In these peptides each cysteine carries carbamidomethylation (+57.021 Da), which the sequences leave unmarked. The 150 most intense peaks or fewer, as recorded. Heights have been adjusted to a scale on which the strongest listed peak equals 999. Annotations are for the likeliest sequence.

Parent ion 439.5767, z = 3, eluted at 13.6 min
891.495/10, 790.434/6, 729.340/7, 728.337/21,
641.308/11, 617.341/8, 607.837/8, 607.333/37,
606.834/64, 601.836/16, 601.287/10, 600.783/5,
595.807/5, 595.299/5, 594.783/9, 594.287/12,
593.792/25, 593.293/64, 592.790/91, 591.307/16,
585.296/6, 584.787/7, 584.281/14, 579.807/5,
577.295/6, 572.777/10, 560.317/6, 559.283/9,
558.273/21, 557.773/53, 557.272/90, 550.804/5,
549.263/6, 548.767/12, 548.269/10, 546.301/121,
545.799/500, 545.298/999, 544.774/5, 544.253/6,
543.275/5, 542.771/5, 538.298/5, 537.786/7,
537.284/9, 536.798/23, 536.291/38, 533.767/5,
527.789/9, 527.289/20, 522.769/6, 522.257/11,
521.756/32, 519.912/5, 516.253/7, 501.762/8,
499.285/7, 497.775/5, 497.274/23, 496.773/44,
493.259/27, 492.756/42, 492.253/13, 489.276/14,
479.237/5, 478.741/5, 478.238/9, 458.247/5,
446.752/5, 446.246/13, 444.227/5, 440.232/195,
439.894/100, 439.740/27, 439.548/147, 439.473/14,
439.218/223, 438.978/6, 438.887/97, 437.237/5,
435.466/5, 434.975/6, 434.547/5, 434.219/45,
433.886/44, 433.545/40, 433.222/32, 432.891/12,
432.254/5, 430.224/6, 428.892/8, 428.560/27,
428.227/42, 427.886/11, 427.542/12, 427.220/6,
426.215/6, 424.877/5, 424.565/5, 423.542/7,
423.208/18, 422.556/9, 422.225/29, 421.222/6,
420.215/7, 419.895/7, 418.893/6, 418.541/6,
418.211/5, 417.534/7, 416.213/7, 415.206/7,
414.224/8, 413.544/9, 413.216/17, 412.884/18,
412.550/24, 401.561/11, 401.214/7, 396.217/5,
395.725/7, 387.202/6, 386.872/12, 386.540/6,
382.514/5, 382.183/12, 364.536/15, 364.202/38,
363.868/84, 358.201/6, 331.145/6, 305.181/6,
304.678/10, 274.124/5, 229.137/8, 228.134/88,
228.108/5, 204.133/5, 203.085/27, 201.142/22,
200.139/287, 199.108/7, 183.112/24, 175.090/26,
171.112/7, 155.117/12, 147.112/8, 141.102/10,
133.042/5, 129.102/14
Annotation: y1-H2O = 129.102, y1 = 147.112, int PT-CO = 171.112, int PT = 199.108, a2 = 200.139, a2 M+1 = 201.142, y2 = 204.133, b2 = 228.134, b2 M+1 = 229.137, y11^3+ = 363.868, y11^3+ M+1 = 364.202, y11^3+ M+2 = 364.536, y8^2+ = 395.725, y12^3+ = 401.561, y4-NH3 = 416.213, y9-H2O^2+ = 437.237, y9^2+ = 446.246, y9^2+ M+1 = 446.752, y10^2+ = 496.773, y10^2+ M+1 = 497.274, y10^2+ M+2 = 497.775, a5 = 499.285, b5 = 527.289, y11-H2O^2+ = 536.291, y11^2+ = 545.298, y11^2+ M+1 = 545.799, y11^2+ M+2 = 546.301, b12-NH3^2+ = 577.295, y6 = 591.307, y12^2+ = 601.836, y8 = 790.434, y9 = 891.495
Top candidate: NLPTTAKGTQTGK
Est. probability: 99%
Calculated monoisotopic mass: 1315.7096 Da
Precursor mass error: -1.0 ppm
Measured neutral mass: 1315.708 Da
Order not fixed by the main ion series: A6-K7, G8-T11

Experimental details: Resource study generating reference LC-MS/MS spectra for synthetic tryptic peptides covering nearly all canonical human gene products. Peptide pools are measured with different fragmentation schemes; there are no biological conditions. Experimental condition: run type: standard. The data were collected using HCD fragmentation. Material: synthetic peptides.